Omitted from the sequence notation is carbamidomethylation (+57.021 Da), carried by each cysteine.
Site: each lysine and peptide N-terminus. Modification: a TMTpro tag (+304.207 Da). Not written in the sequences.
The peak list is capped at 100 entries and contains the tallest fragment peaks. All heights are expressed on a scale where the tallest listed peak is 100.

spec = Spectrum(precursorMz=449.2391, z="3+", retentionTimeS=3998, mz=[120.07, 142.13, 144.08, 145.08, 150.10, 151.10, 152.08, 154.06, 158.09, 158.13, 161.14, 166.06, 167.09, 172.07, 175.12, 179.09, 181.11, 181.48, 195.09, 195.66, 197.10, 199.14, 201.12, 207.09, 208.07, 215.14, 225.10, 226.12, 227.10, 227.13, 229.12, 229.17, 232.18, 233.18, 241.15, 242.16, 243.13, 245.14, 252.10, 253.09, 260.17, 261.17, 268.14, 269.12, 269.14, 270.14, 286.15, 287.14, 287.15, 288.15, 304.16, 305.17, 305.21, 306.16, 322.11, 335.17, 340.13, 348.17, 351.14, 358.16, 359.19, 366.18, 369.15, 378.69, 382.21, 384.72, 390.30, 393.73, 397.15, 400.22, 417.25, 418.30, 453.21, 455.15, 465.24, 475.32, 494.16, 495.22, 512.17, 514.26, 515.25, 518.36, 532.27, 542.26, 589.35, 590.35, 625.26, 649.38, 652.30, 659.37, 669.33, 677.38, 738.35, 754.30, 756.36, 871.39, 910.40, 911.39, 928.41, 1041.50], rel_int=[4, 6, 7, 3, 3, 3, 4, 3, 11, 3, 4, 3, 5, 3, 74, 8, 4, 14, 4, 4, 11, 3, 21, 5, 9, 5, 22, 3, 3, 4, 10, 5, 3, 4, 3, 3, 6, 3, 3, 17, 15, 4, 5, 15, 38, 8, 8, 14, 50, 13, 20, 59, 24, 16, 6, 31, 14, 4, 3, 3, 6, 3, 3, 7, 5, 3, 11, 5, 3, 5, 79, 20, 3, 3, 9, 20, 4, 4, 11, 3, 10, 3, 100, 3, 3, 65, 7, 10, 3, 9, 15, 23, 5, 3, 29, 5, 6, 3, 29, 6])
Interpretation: LGDSHDLQ[Deamidated]R 0.99
Molecular formula: C50[13C]7H93N15[15N]2O20
Theoretical neutral mass: 1344.6958 Da
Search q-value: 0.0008
Neutral mass: 1344.695 Da
Order not shown by the fragments: none
Matched peaks:
158.09 → y1-NH3
175.12 → y1
197.10 → int. SH-CO
201.12 → int. DL-CO
207.09 → int. SH-H2O
215.14 → int. LQ[Deamidated]-CO
225.10 → int. SH
229.12 → int. DL
243.13 → int. LQ[Deamidated]
253.09 → int. HD
286.15 → y2-H2O
287.14 → y2-NH3
304.16 → y2
305.21 → cleaved tag
322.11 → int. DSH-H2O
335.17 → y5²⁺
340.13 → int. DSH
358.16 → int. DLQ[Deamidated]
366.18 → int. HDL
378.69 → y6²⁺
390.30 → a1
397.15 → int. GDSH
400.22 → y3-NH3
417.25 → y3
418.30 → b1
453.21 → int. SHDL
455.15 → int. DSHD
465.24 → b6²⁺
475.32 → b2
495.22 → int. HDLQ[Deamidated]
514.26 → y4-H2O
515.25 → y4-NH3
532.27 → y4
590.35 → b3
649.38 → a4
652.30 → y5-NH3
659.37 → b4-H2O
669.33 → y5
677.38 → b4
738.35 → y6-H2O
756.36 → y6
871.39 → y7
910.40 → y8-H2O
911.39 → y8-NH3
928.41 → y8

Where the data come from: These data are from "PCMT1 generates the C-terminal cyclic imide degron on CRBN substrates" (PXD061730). Species in the dataset: Homo sapiens and Mus musculus. Experimental condition: run type: fraction series; material: hippocampus; tmt channels: wild type and Crbn knockout mice (4 each); fraction: 10. Proteins were cut into peptides with trypsin. Mass spectrometer: Orbitrap Eclipse. Fragmentation method: HCD.